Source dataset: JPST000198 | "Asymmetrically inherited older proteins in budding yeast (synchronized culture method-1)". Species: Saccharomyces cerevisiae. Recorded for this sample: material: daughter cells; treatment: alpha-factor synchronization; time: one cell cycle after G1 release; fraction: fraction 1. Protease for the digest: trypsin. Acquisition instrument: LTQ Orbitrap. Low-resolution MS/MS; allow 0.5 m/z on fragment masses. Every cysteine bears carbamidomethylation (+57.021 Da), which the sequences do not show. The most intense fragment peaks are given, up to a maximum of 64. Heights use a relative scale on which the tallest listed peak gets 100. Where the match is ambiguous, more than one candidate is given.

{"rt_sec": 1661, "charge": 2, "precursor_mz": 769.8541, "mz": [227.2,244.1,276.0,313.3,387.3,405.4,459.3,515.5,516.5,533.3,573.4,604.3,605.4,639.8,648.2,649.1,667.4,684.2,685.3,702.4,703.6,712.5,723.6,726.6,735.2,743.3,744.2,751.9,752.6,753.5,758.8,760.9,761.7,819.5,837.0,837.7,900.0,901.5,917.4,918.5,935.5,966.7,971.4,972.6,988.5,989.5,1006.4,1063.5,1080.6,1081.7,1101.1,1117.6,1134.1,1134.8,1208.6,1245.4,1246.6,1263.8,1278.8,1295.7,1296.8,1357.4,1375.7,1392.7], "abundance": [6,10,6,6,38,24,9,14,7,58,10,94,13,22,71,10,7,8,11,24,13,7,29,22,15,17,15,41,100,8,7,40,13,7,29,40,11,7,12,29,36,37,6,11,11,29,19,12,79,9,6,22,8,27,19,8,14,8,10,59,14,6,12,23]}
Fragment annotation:
- 1080.6: y9
- 648.2: y11^2+
- 1295.7: y11
- 837.7: y7
- 760.9: precursor-H2O^2+
- 966.7: y8
- 723.6: y6
- 702.4: b6
- 1208.6: y10
- 1296.8: y11 isotope
- 703.6: b6 isotope
- 685.3: b6-NH3
- 244.1: b2
- 573.4: b5
- 1278.8: y11-NH3
- 459.3: b4
- 1081.7: y9 isotope
- 901.5: a8
- 819.5: y7-H2O
- 712.5: y12^2+
- 313.3: b3-H2O
- 227.2: b2-NH3
Suggested sequence: DQSQNENLAQEEK(+6)
Confidence: secure, 99%
Other contenders: -
Molecular formula: C54[13C]6H97N19O28
Intensity explained: 37%
Backbone bonds with an ion: 7 of 12
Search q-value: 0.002
From protein: ER-derived vesicles protein ERV46 (ERV46, P39727)
Protein positions: 148-160
Neutral mass: 1537.694 Da